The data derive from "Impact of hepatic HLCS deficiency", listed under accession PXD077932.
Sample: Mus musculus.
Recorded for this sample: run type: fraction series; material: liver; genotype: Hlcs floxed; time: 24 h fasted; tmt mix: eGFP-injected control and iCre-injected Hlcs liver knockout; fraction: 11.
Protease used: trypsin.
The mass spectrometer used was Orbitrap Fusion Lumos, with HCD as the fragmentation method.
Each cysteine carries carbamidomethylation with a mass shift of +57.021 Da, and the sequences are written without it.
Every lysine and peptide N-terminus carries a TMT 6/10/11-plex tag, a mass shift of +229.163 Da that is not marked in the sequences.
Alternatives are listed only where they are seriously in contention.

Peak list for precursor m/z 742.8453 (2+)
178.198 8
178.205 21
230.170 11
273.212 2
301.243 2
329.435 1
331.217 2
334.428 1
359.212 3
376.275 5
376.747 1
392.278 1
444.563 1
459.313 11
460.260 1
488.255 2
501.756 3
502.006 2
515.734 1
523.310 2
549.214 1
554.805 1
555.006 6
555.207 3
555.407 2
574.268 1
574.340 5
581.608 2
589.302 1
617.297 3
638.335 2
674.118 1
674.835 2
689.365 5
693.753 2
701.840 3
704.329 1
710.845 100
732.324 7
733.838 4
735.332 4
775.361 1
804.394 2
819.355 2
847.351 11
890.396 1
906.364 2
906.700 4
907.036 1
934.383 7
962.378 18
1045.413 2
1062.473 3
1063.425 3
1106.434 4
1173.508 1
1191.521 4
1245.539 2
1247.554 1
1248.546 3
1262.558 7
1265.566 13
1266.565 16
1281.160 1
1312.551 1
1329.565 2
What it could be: {"EEEDDDM[+15.9949]K": "99%"}
Modified residues: oxidation on M7; Calculated monoisotopic mass: 1483.6754 Da; Matched intensity: 59%; Bonds covered: 7 of 7; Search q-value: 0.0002; Source protein: Charged multivesicular body protein 4b (Chmp4b, Q9D8B3); Protein positions: 208-215; Protein's organism: Mus musculus
Peaks accounted for: 230.170 [cleaved tag] | 331.217 [a1] | 359.212 [b1] | 376.275 [y1] | 459.313 [y2-CH4SO] | 460.260 [a2] | 488.255 [b2] | 523.310 [y2] | 574.340 [y3-CH4SO] | 589.302 [a3] | 617.297 [b3] | 638.335 [y3] | 689.365 [y4-CH4SO] | 704.329 [a4] | 710.845 [p-CH4SO++] | 732.324 [b4] | 733.838 [p-H2O++] | 804.394 [y5-CH4SO] | 819.355 [a5] | 847.351 [b5] | 934.383 [a6] | 962.378 [b6] | 1045.413 [b7-CH4SO] | 1062.473 [y7-CH4SO]